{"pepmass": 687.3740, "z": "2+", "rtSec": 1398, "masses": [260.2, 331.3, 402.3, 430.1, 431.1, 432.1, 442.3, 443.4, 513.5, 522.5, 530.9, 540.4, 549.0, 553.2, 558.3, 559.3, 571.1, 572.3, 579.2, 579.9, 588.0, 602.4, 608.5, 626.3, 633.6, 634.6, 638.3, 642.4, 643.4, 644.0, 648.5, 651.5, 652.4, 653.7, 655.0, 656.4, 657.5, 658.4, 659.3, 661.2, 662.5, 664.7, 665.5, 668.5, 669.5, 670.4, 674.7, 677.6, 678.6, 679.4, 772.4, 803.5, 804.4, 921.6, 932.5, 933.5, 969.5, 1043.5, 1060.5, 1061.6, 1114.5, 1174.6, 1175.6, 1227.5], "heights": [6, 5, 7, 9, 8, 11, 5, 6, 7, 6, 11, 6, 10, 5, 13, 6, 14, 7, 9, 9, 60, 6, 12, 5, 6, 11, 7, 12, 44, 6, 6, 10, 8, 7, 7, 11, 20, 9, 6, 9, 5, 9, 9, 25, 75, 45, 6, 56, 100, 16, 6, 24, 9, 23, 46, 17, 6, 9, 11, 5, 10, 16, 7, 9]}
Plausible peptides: {"AQNKENSSLAALK": "secure, 99%"}
Modifications: none; Chemical formula: C57H100N18O21; Calculated mass: 1372.7310 Da; Error: +1.7 ppm; Matched intensity: 41%; Cleavages seen: 9 of 12; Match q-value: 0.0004; Observed mass: 1372.733 Da; Order not fixed by the main ion series: A1-Q2, N6-S7, L9-A10
What each peak is:
260.2 y(2) +LK
331.3 y(3) +A
602.4 y(6) +SLA
803.5 y(8) +NS
932.5 y(9) +E
1060.5 y(10) +K
530.9 y(10)++
1174.6 y(11) +N
588.0 y(11)++
442.3 b(4)
571.1 b(5) +E
772.4 b(7) +NS
430.1 b(8)++ +S
1114.5 b(11) +LAA
1227.5 b(12) +L
553.2 b(5)-H2O
1043.5 b(10) or y(10)-NH3
678.6 precursor-H2O++
572.3 b(5) M+1
804.4 y(8) M+1
933.5 y(9) M+1
1061.6 y(10) M+1
1175.6 y(11) M+1

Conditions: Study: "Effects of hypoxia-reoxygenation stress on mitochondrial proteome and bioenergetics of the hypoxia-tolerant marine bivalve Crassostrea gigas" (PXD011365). The material is from Magallana gigas. Gill mitochondria isolated; total proteins separated by 1D PAGE and in-gel trypsin digested (LTQ Orbitrap Classic), or phosphoproteins enriched with Pro-Q Diamond, short 1D PAGE cleanup, in-gel digestion, StageTips; C18 nanoLC, data-dependent CID MS/MS on LTQ Orbitrap Velos. Recorded for this sample: material: gill mitochondria; extract: phosphoprotein-enriched mitochondrial proteins. Proteolysis: trypsin. Dissociation method: CID. Fragments were measured at unit resolution, so match them within 0.5 m/z.